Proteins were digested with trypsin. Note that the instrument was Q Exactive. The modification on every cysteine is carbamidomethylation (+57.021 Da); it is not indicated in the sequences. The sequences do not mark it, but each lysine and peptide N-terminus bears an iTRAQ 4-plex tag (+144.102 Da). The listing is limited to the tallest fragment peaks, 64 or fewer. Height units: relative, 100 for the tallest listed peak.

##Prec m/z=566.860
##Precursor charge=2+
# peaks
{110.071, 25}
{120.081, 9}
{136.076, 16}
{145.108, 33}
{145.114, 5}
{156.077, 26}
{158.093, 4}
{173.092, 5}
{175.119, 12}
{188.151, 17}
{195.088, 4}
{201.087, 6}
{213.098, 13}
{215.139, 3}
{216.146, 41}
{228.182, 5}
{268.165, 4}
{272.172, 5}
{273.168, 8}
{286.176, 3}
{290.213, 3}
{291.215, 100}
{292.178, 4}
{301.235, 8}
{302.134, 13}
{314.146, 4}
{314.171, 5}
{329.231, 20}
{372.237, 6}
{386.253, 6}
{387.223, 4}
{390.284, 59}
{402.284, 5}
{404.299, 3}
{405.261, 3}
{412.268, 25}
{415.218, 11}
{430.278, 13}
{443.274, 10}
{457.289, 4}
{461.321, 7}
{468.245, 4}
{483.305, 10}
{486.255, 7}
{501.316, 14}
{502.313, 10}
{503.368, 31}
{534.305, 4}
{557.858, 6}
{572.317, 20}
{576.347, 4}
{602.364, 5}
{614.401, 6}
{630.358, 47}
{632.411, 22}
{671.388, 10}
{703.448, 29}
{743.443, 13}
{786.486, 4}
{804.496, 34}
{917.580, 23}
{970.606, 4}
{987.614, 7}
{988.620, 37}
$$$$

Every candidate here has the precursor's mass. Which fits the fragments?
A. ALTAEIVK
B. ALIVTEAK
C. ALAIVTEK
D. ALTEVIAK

Answer: A
The counts of b and y ions that match are 13 for A, 5 for B, 5 for C and 7 for D.

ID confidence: 99%
Assigned peaks:
- 291.215: y1
- 390.284: y2
- 630.358: b5
- 216.146: b1
- 804.496: y6
- 145.108: intact tag
- 503.368: y3
- 703.448: y5
- 412.268: b3-H2O
- 917.580: y7
- 632.411: y4
- 329.231: b2
- 188.151: a1
- 501.316: b4
- 743.443: b6
- 430.278: b3
- 302.134: internal TAE
- 415.218: internal LTAE
- 483.305: b4-H2O
- 301.235: a2
- 201.087: internal AE
- 614.401: y4-H2O
- 557.858: parent-H2O(2+)
- 602.364: a5
- 402.284: a3
- 173.092: internal TA
- 314.171: internal AEI
- 786.486: y6-H2O
- 268.165: internal LTA-H2O
- 286.176: internal LTA
- 215.139: internal LT